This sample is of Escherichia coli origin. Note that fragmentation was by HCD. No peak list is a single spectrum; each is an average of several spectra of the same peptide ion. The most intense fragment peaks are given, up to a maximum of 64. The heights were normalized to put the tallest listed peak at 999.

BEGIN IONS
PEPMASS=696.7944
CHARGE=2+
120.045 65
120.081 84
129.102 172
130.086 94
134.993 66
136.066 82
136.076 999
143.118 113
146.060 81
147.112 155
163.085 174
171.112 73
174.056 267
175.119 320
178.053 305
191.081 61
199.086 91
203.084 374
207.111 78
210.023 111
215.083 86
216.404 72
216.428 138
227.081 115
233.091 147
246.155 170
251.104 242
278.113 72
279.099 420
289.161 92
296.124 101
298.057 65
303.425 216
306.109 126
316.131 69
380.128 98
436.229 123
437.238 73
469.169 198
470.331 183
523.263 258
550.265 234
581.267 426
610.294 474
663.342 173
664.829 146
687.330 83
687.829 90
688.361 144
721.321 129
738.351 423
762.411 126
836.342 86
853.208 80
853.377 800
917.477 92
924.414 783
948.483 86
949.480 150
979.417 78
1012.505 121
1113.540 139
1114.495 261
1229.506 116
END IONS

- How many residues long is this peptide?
  Residue count: 11.

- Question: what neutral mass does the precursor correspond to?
  By the relation M = (m/z − 1.00728) × 2, M is 1391.574 Da.

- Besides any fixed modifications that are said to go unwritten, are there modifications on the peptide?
  Modified: yes (oxidation to kynurenine on W3).

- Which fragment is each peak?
  y1 (175.119), y2 (289.161), y3 (436.229), y4 (523.263), y5 (610.294), y6 (738.351), y7 (853.377), y8 (924.414), y9 (1114.495), y10 (1229.506), b2 (279.099), b3 (469.169), y6-NH3 (721.321), y7-NH3 (836.342), a2 (251.104), internal DW[Trp->Kynurenin]-CO (278.113), internal DW[Trp->Kynurenin] (306.109), imm. F (120.081), imm. Y (136.076), y3 M+1 (437.238)

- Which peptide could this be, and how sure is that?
  YDW[Trp->Kynurenin]ADQSSFNR
Assignment confidence: almost certain

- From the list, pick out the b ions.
  b2 and b3.

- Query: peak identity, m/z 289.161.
  Assignment for m/z 289.161: y2, i.e. the last 2 residues (NR), charge 1+.

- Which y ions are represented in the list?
  y1, y2, y3, y4, y5, y6, y7, y8, y9 and y10.

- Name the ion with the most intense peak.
  The peak at m/z 136.076 is the ion imm. Y, which here means the immonium ion of tyrosine.